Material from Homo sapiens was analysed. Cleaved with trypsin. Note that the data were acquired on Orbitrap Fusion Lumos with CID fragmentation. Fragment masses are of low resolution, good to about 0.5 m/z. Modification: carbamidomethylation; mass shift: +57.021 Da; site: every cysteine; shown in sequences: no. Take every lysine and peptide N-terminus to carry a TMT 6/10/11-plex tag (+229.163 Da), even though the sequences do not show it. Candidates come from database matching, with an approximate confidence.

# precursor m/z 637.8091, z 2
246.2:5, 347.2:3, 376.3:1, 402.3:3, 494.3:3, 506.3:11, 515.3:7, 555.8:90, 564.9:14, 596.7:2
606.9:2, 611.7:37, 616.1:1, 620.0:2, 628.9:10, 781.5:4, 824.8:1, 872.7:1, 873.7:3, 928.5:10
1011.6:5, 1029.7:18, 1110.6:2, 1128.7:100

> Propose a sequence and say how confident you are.
YGDSEFTVQ
ID confidence: secure, 99%
Competing matches: -

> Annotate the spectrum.
246.2 (y2), 347.2 (y3), 494.3 (y4), 628.9 (parent-H2O++), 781.5 (b5), 928.5 (b6), 1011.6 (b7-H2O), 1029.7 (b7), 1110.6 (b8-H2O), 1128.7 (b8)

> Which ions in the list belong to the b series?
b5, b6, b7 and b8.

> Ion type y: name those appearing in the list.
y2, y3 and y4.

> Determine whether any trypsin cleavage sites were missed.
Missed sites: 0.

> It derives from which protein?
Heterogeneous nuclear ribonucleoprotein F (HNRNPF, P52597), residues 276 to 284.